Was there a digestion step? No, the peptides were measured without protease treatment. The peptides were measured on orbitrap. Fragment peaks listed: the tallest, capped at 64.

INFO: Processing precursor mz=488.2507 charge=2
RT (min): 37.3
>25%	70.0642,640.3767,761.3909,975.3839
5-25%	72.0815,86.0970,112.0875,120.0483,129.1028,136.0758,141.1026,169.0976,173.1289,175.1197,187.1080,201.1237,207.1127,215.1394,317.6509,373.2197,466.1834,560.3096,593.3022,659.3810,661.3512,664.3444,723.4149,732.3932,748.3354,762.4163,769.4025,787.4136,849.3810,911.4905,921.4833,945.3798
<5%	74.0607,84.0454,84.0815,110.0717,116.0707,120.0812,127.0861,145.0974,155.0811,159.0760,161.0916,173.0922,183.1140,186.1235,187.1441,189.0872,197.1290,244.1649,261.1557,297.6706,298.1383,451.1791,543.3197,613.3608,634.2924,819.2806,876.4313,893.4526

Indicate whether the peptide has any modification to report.
Yes, it bears oxidation on M3.

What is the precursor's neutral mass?
The m/z less the proton mass (1.00728), all multiplied by 2, is 974.487 Da.

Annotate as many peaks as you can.
y1 +R 175.1197 | y3 +PT 373.2197 | y5 +GL 543.3197 | y6 +P 640.3767 | y7 +M[+15.9949] 787.4136 | b2 +ST 189.0872 | y7-CH4SO 723.4149 | y7-H2O 769.4025 | a2 161.0916 | Imm-P 70.0642 | Imm-T 74.0607 | Imm-L/I 86.0970 | Imm-R-NH3 112.0875

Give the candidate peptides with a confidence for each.
STM[+15.9949]PGLPTR, 98%

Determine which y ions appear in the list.
y1, y3, y5, y6 and y7.

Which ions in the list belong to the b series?
b2.